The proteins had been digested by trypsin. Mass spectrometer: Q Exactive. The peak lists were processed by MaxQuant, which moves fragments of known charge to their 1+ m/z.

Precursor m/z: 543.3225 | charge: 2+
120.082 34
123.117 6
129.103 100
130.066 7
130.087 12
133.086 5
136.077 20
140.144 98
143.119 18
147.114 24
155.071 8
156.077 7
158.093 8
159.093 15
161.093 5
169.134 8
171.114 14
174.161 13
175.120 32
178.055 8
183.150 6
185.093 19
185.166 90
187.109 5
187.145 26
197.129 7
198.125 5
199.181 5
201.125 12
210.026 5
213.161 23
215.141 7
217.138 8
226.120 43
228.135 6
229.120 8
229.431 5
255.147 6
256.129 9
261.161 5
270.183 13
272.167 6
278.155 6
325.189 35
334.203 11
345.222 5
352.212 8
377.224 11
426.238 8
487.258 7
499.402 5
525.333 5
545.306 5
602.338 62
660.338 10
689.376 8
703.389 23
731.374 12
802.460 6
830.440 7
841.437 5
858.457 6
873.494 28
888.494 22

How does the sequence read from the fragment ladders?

The precursor m/z of 543.3225 at charge 2+ translates to a neutral mass of 1084.630 Da.

y ions, from the C-terminus, starting at water plus a proton (19.018):
y1 147.114: +128.096 = K
y2 278.155: +131.041 = M
y3 377.224: +99.069 = V
y5 602.338: +225.114 = tentatively P + Q, order unknown
y6 703.389: +101.051 = T
y8 873.494: +170.105 = tentatively A + V, or G + L/I, order unknown
What remains between the final y ion and the whole peptide (MH+)? 212.14 = tentatively L/I + V, order unknown

Here is the b series, read from the N-terminus and starting from a proton (1.007):
b2 213.161: +212.154 = tentatively L/I + V, order unknown
b3 270.183: +57.022 = G

Given the precursor mass, the b ion at 270.183 and the y ion at 703.389 break bonds that are 113.07 apart: L/I

Reading, N- to C-terminus: [gap 212.154]GLT[gap 225.114]VMK (unresolved stretches are given as masses). L is written for L/I.

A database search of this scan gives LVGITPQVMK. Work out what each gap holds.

212.154 = LV (calculated 212.152)
225.114 = PQ (calculated 225.111)
Calculated mass 1084.631 Da; observed 1084.630 Da.

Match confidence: confident
Labelled peaks: 129.103: y1-H2O, 130.087: y1-NH3, 147.114: y1, 185.166: a2, 213.161: b2, 270.183: b3, 278.155: y2, 325.189: internal PQV, 377.224: y3, 426.238: internal TPQV, 602.338: y5, 703.389: y6, 873.494: y8